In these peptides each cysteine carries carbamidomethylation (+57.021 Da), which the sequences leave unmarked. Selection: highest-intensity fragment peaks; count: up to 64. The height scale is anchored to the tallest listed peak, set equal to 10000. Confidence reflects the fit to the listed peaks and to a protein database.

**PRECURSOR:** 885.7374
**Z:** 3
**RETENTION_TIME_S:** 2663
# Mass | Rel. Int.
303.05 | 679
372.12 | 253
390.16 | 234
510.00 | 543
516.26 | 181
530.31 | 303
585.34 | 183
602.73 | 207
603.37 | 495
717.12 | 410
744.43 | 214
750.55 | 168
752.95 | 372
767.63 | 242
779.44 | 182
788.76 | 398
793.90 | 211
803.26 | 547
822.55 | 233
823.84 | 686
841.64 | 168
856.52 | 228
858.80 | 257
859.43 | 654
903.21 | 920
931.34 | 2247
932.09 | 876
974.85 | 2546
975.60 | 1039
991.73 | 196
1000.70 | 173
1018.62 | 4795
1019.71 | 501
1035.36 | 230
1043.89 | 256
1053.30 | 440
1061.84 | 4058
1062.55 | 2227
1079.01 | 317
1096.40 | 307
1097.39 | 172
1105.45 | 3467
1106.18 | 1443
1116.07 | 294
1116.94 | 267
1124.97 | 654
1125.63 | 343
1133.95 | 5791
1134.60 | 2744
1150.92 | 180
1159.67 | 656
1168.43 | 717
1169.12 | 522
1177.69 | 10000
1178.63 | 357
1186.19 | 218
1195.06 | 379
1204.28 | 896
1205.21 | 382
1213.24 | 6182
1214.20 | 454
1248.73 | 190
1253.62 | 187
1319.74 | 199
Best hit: CAASGSSSSGSAAAALDADCSLKQNLR
P(correct): 99%
Runners-up: nothing close
Mods: only the fixed ones
Chemical formula: C103H175N35O43S2
Precursor error: -4.5 ppm
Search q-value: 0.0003
Observed mass: 2654.190 Da
Order taken from the database: C1-A3, G10-D19, C20-K23, Q24-R27
Peak assignments: 303.05 is b3 | 372.12 is b4-H2O | 390.16 is b4 | 510.00 is y8++ | 530.31 is y4 | 931.34 is y18++ | 974.85 is y19++ | 1018.62 is y8 | 1019.71 is y8 isotope | 1061.84 is y21++ | 1105.45 is y22++ | 1133.95 is y23++ | 1134.60 is b14-H2O

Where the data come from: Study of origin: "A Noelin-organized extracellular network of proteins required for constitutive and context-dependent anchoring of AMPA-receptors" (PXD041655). Species in the dataset: Mus musculus and Rattus norvegicus. Sample details: method: Orbitrap Elite, nanoLC-MS/MS, CID top-10, positive; genotype: wild type; treatment: affinity purification with anti-GluA1-4 antibody mix. Protease: trypsin. The spectra were recorded with CID fragmentation. Expect fragment mass errors of up to 0.5 m/z.